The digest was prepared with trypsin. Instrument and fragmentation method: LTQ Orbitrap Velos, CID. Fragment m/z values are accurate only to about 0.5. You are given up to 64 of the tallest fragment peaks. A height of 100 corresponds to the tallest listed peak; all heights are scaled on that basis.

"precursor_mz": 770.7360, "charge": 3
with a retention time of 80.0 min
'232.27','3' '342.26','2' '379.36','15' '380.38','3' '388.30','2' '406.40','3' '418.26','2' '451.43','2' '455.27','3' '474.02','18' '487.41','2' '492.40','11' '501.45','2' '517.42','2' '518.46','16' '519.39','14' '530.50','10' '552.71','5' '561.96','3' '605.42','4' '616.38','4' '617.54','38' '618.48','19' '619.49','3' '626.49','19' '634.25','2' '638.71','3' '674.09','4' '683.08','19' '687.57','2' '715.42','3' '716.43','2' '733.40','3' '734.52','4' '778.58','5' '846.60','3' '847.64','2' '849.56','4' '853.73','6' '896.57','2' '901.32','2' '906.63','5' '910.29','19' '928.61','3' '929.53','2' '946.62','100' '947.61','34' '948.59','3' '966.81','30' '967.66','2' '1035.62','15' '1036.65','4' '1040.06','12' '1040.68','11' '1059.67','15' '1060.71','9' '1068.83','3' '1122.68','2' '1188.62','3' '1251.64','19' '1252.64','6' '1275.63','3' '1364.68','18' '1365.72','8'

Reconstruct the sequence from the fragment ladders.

In neutral form, the 3+ precursor at m/z 770.7360 has a mass of 2309.186 Da.

Beginning at water plus a proton (19.018), read the y ions from the C-terminus:
y2 232.27: +213.25 = maybe G + R, or N + V; order not shown
y3 379.36: +147.09 = F
y4 492.40: +113.04 = L/I
y5 605.42: +113.02 = L/I
y6 734.52: +129.10 = E
y7 849.56: +115.04 = D
y8 946.62: +97.06 = P
y9 1059.67: +113.05 = L/I
y10 1188.62: +128.95 = E
y11 1275.63: +87.01 = S
Interval from the last y ion to the full peptide (MH+): 1034.56 = unidentified residues

b ladder from the N-terminus, baseline proton = 1.007:
b1 406.40: +405.39 = T with the terminal +304.21
b ion 778.58: +372.18 = maybe W + W
b ion 906.63: +128.05 = Q
b ion 1035.62: +128.99 = E
b ion 1122.68: +87.06 = S
b ion 1251.64: +128.96 = E
b ion 1364.68: +113.04 = L/I

Reading, N- to C-terminus: [+304.2054]-T<gap 372.18>QESELPDELLF<gap 213.25> (unresolved stretches are given as masses). L is written for L/I.

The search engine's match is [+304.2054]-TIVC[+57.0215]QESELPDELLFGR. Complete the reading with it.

Gap 372.18 -> IVC[+57.0215] (372.183)
Gap 213.25 -> GR (213.123)
Peptide mass: 2309.188 Da (calculated).

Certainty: secure
Identified fragments: 232.27 -> y2; 379.36 -> y3; 492.40 -> y4; 605.42 -> y5; 734.52 -> y6; 849.56 -> y7; 946.62 -> y8; 474.02 -> y8 2+; 1059.67 -> y9; 530.50 -> y9 2+; 1188.62 -> y10; 1275.63 -> y11; 406.40 -> b1; 778.58 -> b4; 906.63 -> b5; 1035.62 -> b6; 518.46 -> b6 2+; 1122.68 -> b7; 1251.64 -> b8; 626.49 -> b8 2+; 1364.68 -> b9; 683.08 -> b9 2+; 910.29 -> b13 2+; 966.81 -> b14 2+; 1040.06 -> b15 2+; 1068.83 -> b16 2+; 928.61 -> y8-H2O; 617.54 -> b8-H2O 2+; 674.09 -> b9-H2O 2+; 380.38 -> y3 M+1; 947.61 -> y8 M+1; 1036.65 -> b6 M+1; 1060.71 -> y9 M+1; 1252.64 -> b8 M+1; 1365.72 -> b9 M+1